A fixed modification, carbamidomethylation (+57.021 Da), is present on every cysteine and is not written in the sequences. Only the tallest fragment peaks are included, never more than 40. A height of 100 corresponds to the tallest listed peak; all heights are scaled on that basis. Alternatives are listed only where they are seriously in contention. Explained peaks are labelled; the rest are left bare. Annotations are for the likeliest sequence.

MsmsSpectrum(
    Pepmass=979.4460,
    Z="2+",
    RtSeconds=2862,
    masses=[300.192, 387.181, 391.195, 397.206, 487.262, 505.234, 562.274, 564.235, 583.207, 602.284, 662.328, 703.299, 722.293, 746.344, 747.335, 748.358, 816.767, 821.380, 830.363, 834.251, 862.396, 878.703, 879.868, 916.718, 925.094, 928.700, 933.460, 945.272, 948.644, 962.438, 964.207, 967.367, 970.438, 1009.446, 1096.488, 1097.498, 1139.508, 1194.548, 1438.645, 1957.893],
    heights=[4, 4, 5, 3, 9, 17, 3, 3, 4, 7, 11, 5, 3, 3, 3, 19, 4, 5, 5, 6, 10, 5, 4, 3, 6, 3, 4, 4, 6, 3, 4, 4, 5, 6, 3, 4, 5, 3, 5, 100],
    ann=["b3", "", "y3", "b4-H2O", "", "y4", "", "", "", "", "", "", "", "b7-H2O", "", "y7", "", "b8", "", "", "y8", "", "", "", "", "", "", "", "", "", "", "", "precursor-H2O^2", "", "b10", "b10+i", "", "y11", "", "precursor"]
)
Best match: TVVDADYGQFNSGVNDTR
Match confidence: highly likely
Modified residues: none; Formula: C82H124N24O32; Monoisotopic mass: 1956.8813 Da; Share of listed intensity explained: 58%; Taxon: Flavobacterium johnsoniae; Measured neutral mass: 1956.877 Da

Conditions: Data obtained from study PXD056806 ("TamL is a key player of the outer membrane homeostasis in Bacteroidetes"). The sample was obtained from Flavobacterium johnsoniae. Recorded for this sample: medium: CYE medium. The sample was digested using trypsin. Instrument of acquisition: timsTOF Pro.